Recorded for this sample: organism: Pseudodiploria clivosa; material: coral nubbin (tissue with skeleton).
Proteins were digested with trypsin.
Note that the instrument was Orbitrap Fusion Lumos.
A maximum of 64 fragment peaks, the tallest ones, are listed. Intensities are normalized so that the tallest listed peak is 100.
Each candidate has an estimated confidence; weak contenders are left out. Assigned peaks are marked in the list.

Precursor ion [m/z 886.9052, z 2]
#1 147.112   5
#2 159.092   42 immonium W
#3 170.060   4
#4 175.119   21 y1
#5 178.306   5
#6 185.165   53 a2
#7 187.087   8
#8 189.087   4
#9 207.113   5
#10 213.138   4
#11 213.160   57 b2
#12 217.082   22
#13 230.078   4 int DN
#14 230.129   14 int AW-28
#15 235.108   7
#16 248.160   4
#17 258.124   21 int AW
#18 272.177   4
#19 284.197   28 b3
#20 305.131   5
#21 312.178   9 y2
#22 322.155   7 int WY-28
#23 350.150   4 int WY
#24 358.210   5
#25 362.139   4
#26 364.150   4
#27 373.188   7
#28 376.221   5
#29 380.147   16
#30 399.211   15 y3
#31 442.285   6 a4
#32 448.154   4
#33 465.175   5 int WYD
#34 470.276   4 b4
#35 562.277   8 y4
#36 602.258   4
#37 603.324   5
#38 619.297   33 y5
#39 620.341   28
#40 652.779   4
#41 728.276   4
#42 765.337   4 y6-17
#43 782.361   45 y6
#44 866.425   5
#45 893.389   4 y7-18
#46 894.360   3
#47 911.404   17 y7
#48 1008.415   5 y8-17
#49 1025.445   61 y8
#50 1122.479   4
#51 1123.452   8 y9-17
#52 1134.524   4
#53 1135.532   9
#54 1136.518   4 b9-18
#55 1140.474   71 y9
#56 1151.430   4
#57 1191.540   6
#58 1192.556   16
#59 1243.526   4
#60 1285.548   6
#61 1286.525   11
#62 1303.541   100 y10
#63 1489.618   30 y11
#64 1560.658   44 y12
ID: LVAWYDNEYGYSHR - very strong, 99%
Mods: none
Theoretical neutral mass: 1771.7954 Da
Precursor mass error: +0.2 ppm
Intensity explained: 75%
Observed mass: 1771.796 Da
Residues the ladder does not order: L1-V2